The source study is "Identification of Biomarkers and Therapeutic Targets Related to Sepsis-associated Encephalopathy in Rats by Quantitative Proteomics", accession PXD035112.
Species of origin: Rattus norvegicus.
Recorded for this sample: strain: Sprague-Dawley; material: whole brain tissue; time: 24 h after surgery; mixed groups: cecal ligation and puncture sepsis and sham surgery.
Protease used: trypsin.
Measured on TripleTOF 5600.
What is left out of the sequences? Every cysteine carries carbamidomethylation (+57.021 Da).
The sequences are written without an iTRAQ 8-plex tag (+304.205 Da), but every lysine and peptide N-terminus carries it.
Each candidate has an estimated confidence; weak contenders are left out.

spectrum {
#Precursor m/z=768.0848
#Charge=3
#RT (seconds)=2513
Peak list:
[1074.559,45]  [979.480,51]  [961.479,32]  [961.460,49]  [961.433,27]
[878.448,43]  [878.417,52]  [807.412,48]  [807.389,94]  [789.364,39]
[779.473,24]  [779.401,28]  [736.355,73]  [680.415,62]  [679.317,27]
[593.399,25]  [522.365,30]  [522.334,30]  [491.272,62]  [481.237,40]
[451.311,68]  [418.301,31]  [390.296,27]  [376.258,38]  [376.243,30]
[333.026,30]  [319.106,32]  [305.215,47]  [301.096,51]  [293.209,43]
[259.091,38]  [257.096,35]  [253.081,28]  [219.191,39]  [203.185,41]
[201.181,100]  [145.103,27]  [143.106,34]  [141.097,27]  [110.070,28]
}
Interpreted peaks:
y1 451.311
y2 522.365
y3 593.399
y4 680.415
y5 779.473
b1 376.243
b2 491.272
b5 736.355
b6 807.389
b7 878.448
b8 979.480
b8-18 961.479
b9-18 1074.559
a6 779.401
internal CSA-18 301.096
internal CSA 319.106
Best hit: ADMGGAATICSAIVSAAK
Match confidence: confident, 99%
Theoretical neutral mass: 2301.2282 Da
Error: +1.9 ppm
Matched intensity: 45%
From protein: Cytosol aminopeptidase (Lap3, Q68FS4)
Location: 304-321
Organism: Rattus norvegicus
Order not shown by the fragments: M3-G5, I9-I13